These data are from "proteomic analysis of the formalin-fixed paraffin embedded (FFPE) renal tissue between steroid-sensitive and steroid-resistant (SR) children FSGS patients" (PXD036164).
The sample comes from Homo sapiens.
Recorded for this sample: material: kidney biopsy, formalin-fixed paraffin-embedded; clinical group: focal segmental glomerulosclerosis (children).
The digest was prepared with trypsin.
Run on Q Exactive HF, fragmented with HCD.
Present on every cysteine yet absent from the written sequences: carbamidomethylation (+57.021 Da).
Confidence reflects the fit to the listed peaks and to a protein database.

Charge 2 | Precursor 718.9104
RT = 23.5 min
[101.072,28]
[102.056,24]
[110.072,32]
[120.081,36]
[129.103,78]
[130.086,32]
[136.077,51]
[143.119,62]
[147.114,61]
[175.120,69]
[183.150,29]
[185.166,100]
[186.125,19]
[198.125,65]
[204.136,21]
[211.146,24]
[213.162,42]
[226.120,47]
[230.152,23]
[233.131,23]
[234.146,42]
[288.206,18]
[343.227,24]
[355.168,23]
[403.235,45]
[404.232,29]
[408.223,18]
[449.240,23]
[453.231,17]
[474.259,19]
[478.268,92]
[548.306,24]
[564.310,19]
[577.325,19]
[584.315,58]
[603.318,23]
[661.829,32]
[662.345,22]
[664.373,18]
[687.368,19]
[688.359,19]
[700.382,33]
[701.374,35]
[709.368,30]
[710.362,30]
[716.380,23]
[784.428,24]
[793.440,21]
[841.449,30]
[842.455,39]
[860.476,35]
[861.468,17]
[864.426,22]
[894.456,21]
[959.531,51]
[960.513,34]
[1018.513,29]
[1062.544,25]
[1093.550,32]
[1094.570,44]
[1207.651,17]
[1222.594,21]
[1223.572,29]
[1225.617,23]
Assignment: SK[+14.0157]ITVTSEVPFSK
Probability: 85%
PTMs: methylation on K2 | Molecular formula: C65H109N15O21 | Precursor error: +9.7 ppm | Share of listed intensity explained: 31% | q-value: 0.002 | Protein: Large ribosomal subunit protein eL22 (RPL22, P35268) | Taxon: Homo sapiens | Measured neutral mass: 1435.806 Da
Peaks accounted for:
y1 147.114
y2 234.146
y4 478.268
y5 577.325
y8 894.456
y10 1094.570
y11 1207.651
b2 230.152
b3 343.227
b8 860.476
b9 959.531
y1-H2O 129.103
y1-NH3 130.086
y6-H2O 688.359
b8-H2O 842.455
immonium E 102.056
immonium F 120.081